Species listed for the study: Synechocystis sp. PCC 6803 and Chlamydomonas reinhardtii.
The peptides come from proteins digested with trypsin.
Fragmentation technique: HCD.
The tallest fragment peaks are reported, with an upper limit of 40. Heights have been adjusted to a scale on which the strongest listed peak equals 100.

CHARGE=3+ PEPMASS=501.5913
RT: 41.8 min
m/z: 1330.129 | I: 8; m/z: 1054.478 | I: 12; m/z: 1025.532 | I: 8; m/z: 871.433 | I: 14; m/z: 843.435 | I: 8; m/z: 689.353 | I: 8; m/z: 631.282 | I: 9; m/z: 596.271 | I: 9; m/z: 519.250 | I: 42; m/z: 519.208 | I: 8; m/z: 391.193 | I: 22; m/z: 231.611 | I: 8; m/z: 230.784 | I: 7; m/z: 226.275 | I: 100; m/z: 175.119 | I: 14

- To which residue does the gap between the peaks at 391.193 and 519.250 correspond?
  It works out to 128.057, which fits glutamine (Q) (residue mass 128.059).

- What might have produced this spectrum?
  VLVHSYN[Deamidated]GIQSER, probability 95%

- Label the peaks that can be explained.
  519.250: y4, 391.193: y3, 175.119: y1, 871.433: b8, 1054.478: y9, 596.271: y10²⁺, 843.435: a8, 689.353: y6

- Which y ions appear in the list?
  y1, y3, y4, y6, y9 and y10.

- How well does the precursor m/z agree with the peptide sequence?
  Error -0.3 ppm vs. calculated m/z 501.5914.

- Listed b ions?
  b8.